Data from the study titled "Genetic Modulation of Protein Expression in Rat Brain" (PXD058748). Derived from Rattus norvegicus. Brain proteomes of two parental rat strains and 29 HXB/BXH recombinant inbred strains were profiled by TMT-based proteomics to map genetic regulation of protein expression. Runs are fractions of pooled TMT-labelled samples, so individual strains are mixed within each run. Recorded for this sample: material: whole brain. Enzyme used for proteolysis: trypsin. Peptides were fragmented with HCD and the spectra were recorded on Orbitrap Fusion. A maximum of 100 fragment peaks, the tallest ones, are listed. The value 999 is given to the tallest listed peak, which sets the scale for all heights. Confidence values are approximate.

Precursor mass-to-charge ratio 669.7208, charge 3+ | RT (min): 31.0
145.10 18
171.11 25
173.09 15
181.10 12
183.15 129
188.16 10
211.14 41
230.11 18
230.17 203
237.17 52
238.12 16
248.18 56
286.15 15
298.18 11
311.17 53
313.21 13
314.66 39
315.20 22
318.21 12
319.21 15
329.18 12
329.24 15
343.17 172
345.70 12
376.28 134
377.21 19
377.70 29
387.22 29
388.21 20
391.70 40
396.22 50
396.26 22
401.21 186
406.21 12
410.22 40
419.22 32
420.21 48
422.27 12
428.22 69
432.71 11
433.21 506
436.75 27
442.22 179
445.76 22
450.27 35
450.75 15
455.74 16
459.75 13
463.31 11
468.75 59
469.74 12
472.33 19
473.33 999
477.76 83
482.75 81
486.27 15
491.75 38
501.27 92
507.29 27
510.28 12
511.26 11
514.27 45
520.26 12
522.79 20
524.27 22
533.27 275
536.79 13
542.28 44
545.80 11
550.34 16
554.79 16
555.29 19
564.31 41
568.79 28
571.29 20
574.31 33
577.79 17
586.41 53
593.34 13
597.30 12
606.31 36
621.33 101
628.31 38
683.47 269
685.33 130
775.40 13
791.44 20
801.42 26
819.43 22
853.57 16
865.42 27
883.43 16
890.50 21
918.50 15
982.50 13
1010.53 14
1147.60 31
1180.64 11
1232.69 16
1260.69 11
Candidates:
- [+229.1629]-M[+15.9949]HGGGPTVTAGLPLPK[+229.1629]	confident
Monoisotopic mass: 2006.1389 Da
Precursor error: +0.9 ppm
Share of listed intensity explained: 73%
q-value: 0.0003
Observed mass: 2006.141 Da
Annotated peaks: 145.10 int. TA-28; 171.11 int. GL; 173.09 int. TA; 183.15 int. LP-28; 211.14 int. LP; 230.11 int. TAG; 230.17 tag ion; 237.17 y2^2; 286.15 b3^2; 298.18 int. PTV; 314.66 b4^2; 329.18 int. VTAG; 343.17 b5^2; 376.28 y1; 377.21 b1; 391.70 b6^2; 433.21 b7-18^2; 442.22 b7^2; 450.27 b2-64; 473.33 y2; 482.75 b8-18^2; 486.27 a2; 491.75 b8^2; 507.29 b3-64; 514.27 b2; 533.27 b9-18^2; 542.28 b9^2; 564.31 b4-64; 568.79 b10-18^2; 571.29 b3; 577.79 b10^2; 586.41 y3; 597.30 b11-18^2; 606.31 b11^2; 621.33 b5-64; 628.31 b4; 683.47 y4; 685.33 b5; 819.43 b7-64; 853.57 y6; 865.42 b7-18; 883.43 b7; 918.50 b8-64; 982.50 b8; 1147.60 b11-64; 1260.69 b12-64